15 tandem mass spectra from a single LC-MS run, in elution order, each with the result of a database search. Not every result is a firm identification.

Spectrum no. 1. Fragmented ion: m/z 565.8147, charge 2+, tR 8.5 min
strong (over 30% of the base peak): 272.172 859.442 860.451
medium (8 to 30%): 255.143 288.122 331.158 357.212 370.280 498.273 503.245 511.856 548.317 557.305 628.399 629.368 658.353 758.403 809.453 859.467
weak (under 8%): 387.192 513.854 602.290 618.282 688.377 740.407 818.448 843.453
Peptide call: TADSKLKDPR, probability 0.90
Molecular formula: C47H83N15O17
Precursor error: +5.0 ppm
Bond coverage: 4 of 9
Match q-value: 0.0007
Explained peaks: y2 at 272.17; y3 at 387.19; b3 at 288.12; b5 at 503.25; b8 at 859.44; y2-NH3 at 255.14; y4-NH3 at 498.27; parent-NH3++ at 557.31; int DSK at 331.16; int LKD at 357.21; int KLK at 370.28; b8 M+1 at 860.45

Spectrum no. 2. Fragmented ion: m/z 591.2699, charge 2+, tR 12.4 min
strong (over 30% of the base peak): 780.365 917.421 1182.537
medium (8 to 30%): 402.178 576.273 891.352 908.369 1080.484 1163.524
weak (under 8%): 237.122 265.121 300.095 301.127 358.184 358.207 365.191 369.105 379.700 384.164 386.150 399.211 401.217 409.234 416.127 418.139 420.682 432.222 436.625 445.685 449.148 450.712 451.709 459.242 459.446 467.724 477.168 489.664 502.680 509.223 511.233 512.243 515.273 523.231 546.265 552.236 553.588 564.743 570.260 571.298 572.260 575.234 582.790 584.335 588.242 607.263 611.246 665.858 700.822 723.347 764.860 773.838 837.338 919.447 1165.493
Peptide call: TYHGFGQTDR, probability 0.99
Molecular formula: C51H72N16O17
Precursor error: -0.8 ppm
Bond coverage: 5 of 9
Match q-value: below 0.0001
Explained peaks: y5 at 576.27; y6 at 723.35; y7 at 780.37; y8 at 917.42; y9 at 1080.48; b2 at 265.12; b3 at 402.18; b3-H2O at 384.16; a2 at 237.12; int YH at 301.13

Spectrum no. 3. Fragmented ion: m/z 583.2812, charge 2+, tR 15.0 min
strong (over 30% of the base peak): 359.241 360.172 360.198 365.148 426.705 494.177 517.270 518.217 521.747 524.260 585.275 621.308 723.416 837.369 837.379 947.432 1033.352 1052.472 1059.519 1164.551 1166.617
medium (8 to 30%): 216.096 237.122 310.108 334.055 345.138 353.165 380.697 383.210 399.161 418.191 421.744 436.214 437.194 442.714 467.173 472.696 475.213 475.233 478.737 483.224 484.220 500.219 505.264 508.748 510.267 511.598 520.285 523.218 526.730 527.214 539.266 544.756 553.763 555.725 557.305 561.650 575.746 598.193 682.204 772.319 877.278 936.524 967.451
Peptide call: LSQSEM[+15.9949]DALR, probability 0.99
Molecular formula: C46H80N14O19S
Precursor error: +2.9 ppm
Bond coverage: 5 of 9
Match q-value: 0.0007
Explained peaks: y3 at 359.24; y5 at 621.31; y7 at 837.38; y8++ at 483.22; y9 at 1052.47; y5-CH4SO at 557.31; y8-H2O at 947.43

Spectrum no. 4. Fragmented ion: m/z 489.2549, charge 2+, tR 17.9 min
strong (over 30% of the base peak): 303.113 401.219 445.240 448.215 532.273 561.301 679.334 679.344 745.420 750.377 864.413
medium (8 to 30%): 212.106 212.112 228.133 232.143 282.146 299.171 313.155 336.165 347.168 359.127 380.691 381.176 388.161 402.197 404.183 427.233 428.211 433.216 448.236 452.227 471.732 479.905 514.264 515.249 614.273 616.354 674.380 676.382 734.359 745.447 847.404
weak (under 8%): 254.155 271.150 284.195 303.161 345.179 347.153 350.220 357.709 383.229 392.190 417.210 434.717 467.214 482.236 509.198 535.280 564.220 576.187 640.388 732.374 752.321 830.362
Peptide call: LNAFSPNSK, probability 0.99
Molecular formula: C43H68N12O14
Precursor error: -2.6 ppm
Bond coverage: 5 of 8
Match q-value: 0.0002
Explained peaks: y4 at 445.24; y5 at 532.27; y6 at 679.34; y7 at 750.38; y8 at 864.41; b2 at 228.13; b3 at 299.17; y4-H2O at 427.23; y4-NH3 at 428.21; y5-H2O at 514.26; y5-NH3 at 515.25; y7-H2O at 732.37; b3-NH3 at 282.15
Another precursor seems to contribute: AC[+57.0215]ALITDGR [z=2] - b3 at 303.11; y3 at 347.17; y4 at 448.22; y5 at 561.30; y6 at 674.38; y7 at 745.42

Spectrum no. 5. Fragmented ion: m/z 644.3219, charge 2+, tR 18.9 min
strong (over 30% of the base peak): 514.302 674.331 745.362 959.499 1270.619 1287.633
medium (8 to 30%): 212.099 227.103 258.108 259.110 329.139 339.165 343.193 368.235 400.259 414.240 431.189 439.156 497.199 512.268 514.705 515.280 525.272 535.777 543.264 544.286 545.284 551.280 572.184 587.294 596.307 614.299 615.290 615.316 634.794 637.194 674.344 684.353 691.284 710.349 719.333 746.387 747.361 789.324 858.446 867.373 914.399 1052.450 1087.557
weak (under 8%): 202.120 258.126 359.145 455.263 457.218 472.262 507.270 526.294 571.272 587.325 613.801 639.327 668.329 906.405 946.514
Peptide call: AEGATLAC[+57.0215]GGGVPK, probability 0.99
Molecular formula: C53H90N16O19S
Precursor error: +0.3 ppm
Bond coverage: 8 of 13
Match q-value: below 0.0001
Explained peaks: y4 at 400.26; y6 at 514.30; y7 at 674.33; y8 at 745.36; y9 at 858.45; y10 at 959.50; y12 at 1087.56; y12++ at 544.29; b3 at 258.11; y12-NH3++ at 535.78; b6-H2O at 525.27; b7-H2O at 596.31; parent at 1287.63

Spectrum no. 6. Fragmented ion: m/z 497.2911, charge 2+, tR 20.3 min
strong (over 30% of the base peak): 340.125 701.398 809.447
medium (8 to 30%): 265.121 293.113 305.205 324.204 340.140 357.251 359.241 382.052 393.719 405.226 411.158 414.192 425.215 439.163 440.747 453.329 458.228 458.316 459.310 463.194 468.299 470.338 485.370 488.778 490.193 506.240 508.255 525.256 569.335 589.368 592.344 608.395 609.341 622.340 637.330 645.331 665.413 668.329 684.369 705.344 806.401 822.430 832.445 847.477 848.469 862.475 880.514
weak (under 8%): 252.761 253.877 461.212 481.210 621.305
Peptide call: LASDHLPIK, probability 0.95
Molecular formula: C45H76N12O13
Precursor error: +2.2 ppm
Bond coverage: 5 of 8
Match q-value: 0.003
Explained peaks: y3 at 357.25; y4 at 470.34; y7 at 809.45; y7++ at 405.23; y8++ at 440.75; b6 at 637.33; b8 at 847.48; y8-H2O at 862.48; b5-H2O at 506.24; parent-NH3++ at 488.78; int SDH at 340.13

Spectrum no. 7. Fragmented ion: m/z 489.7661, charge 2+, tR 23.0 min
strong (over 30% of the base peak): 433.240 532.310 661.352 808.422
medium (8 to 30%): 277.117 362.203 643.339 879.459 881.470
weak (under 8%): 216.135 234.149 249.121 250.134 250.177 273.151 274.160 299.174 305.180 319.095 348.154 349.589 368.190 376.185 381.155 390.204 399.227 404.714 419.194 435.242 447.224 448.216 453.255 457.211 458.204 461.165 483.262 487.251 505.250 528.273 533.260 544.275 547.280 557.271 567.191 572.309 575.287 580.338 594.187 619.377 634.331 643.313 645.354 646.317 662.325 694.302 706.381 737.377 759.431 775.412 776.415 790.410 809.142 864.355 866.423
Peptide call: VAFEVAGASK, probability 0.99
Molecular formula: C44H71N11O14
Precursor error: -0.6 ppm
Bond coverage: 7 of 9
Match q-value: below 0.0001
Explained peaks: y3 at 305.18; y4 at 362.20; y5 at 433.24; y6 at 532.31; y7 at 661.35; y8 at 808.42; y8++ at 404.71; y9 at 879.46; b4 at 447.22; y2-H2O at 216.14; y7-H2O at 643.34; y8-H2O at 790.41; int FE at 277.12; int VAGA at 299.17; int AFE at 348.15; int FEV at 376.19

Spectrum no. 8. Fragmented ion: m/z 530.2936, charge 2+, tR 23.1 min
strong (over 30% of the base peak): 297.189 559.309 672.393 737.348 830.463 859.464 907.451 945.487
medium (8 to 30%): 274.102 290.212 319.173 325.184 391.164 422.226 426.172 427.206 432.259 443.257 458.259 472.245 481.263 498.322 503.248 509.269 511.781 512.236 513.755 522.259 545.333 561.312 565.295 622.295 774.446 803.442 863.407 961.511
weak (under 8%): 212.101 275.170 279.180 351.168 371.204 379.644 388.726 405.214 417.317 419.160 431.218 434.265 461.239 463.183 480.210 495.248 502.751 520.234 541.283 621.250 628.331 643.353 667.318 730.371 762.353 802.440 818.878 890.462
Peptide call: VTGEQILSGR, probability 0.90; alternatively LDGTITPDVK isolated at M+1, probability 0.05
Molecular formula: C44H78N14O16
Precursor error: +0.6 ppm
Bond coverage: 5 of 9
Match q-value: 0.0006
Explained peaks under the best match: y3 at 319.17; y4 at 432.26; y5 at 545.33; y7 at 802.44; y8 at 859.46; b6 at 628.33; y9-NH3++ at 472.25

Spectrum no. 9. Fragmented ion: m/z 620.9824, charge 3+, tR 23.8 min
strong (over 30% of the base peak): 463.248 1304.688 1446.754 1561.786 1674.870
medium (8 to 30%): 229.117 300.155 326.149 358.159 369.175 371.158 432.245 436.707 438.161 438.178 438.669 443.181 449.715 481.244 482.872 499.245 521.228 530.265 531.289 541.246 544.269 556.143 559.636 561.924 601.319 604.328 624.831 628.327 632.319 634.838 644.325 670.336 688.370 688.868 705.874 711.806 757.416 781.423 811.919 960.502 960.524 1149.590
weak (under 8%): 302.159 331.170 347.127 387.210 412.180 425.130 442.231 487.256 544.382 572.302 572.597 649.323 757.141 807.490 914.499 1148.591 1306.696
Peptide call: ADLDAAGVSTTDEAIRQK, probability 0.90
Molecular formula: C76H129N23O31
Precursor error: +1.5 ppm
Bond coverage: 8 of 17
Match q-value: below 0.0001
Explained peaks: y8 at 960.50; y9++ at 531.29; y10 at 1148.59; y12 at 1304.69; y13++ at 688.37; y14 at 1446.75; y15 at 1561.79; y16 at 1674.87; b3 at 300.16; y12-NH3++ at 644.33; int DL at 229.12; y13++ M+1 at 688.87

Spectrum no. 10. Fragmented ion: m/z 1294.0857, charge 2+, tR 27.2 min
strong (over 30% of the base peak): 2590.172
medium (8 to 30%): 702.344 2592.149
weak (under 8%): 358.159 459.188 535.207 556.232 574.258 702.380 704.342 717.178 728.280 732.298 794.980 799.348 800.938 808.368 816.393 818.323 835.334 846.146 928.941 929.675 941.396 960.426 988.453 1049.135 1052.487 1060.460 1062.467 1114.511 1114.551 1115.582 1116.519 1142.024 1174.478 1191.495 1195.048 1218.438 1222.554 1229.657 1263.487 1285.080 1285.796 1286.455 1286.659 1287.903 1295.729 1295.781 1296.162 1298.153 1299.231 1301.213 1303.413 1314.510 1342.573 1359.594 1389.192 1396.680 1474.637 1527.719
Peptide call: QASSSTGDTPQMPANPDSIPGQGDTK, probability 0.60; alternatively other, probability 0.40
Explained peaks: y7 at 702.34; y11 at 1114.55; y14 at 1396.68; y15 at 1527.72; b11 at 1060.46; b12 at 1191.50; b14 at 1359.59; y23-H2O++ at 1142.02; b9-NH3 at 818.32; b12-NH3 at 1174.48; b14-NH3 at 1342.57; parent-H2O++ at 1285.08

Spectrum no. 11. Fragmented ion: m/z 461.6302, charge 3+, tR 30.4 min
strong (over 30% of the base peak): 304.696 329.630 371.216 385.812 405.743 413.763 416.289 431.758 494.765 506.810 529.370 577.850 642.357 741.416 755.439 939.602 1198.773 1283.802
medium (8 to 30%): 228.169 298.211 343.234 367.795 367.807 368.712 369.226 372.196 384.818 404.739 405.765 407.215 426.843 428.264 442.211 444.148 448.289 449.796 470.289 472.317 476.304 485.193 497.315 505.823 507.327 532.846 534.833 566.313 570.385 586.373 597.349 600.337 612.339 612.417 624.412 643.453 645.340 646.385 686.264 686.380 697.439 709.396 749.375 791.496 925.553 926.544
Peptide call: VLRKEDILAVVK, probability 0.90
Molecular formula: C63H115N17O17
Precursor error: +2.2 ppm
Bond coverage: 4 of 11
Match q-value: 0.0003
Explained peaks: y4 at 416.29; y5 at 529.37; y11 at 1283.80; b6++ at 371.22; y2-H2O at 228.17; b5-H2O++ at 304.70

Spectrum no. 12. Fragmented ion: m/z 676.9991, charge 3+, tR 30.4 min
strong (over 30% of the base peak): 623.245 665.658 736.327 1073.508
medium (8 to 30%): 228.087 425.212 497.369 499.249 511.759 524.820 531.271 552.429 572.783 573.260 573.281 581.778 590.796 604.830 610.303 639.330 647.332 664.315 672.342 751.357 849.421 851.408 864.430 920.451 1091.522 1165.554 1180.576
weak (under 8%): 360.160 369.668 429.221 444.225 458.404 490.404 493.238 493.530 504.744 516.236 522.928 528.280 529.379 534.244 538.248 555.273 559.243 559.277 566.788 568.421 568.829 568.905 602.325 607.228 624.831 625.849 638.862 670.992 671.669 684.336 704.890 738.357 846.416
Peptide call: GGAQNHVSIGSTAILDDAM[+15.9949]R, probability 0.90
Molecular formula: C82H137N27O31S
Precursor error: +3.0 ppm
Bond coverage: 8 of 19
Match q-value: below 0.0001
Explained peaks: y5 at 623.25; y6 at 736.33; y7 at 849.42; y7++ at 425.21; y8 at 920.45; y11 at 1165.55; b7 at 664.32; b8 at 751.36; b9 at 864.43; b11++ at 504.74; b12++ at 555.27; b13 at 1180.58; b13++ at 590.80; b14++ at 647.33; y6-NH3++ at 360.16; b9-H2O at 846.42; b12-H2O at 1091.52; b13-H2O++ at 581.78; parent-H2O+++ at 670.99

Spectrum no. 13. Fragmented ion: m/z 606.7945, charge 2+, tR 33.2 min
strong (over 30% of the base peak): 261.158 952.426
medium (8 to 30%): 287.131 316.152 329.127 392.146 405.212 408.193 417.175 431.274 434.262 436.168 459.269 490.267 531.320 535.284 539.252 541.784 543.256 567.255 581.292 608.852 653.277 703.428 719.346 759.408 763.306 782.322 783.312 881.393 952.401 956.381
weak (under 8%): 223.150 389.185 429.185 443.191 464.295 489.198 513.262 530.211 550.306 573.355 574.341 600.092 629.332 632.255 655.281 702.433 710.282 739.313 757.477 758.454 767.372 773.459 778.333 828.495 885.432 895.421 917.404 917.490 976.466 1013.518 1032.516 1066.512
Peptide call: FIAVEDDEFK, probability 0.90
Molecular formula: C56H81N11O19
Precursor error: +2.8 ppm
Bond coverage: 4 of 9
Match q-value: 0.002
Explained peaks: y5 at 653.28; y6 at 782.32; y7 at 881.39; y8 at 952.43; b2 at 261.16; y3-H2O at 405.21; int DEF at 392.15

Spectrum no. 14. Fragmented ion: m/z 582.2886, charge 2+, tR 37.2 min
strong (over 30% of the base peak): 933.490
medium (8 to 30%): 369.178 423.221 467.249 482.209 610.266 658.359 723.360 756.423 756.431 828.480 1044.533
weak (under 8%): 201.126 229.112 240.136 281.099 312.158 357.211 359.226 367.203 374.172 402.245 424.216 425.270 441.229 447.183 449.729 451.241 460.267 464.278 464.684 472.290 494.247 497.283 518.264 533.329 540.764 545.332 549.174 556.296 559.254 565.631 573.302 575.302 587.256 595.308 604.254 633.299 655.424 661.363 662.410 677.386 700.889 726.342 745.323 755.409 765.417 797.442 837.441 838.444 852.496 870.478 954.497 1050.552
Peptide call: ETPILQM[+15.9949]MGK, probability 0.45; alternatively ETPILQMM[+15.9949]GK, probability 0.40; alternatively other, probability 0.15
Explained peaks under the best match: y4 at 482.21; y5 at 610.27; y6 at 723.36; y8 at 933.49; y8++ at 467.25; b4 at 441.23; b4-H2O at 423.22; b7-CH4SO at 765.42

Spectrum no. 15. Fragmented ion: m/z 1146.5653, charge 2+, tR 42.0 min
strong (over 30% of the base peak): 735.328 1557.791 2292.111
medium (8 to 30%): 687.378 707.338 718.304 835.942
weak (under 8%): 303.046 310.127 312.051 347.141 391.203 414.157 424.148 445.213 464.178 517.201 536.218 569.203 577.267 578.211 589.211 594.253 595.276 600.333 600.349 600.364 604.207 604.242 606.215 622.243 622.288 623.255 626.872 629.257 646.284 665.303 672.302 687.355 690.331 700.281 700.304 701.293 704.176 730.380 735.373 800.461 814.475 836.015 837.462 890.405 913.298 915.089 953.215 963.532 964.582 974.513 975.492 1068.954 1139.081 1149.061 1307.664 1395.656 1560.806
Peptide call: SADANYLPGPDDIYISPSQLR, probability 0.90
Molecular formula: C101H154N26O35
Precursor error: +3.9 ppm
Bond coverage: 7 of 20
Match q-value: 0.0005
Explained peaks: y5 at 600.35; y6 at 687.38; y7 at 800.46; y8 at 963.53; y14 at 1557.79; y15++ at 835.94; y17++ at 974.51; b6 at 622.24; b7 at 735.33; b6-H2O at 604.24; b7-NH3 at 718.30; a6 at 594.25; a7 at 707.34; parent at 2292.11; int DANY at 464.18; int PGPDDI at 595.28

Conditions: In terms of species, the sample is from Brucella abortus. Sample conditions: material: cell lysate; extract: Strep-tag affinity pull-down of MpcA (MagStrep XT beads). Protease used: trypsin. The mass spectrometer used for acquisition was timsTOF Pro.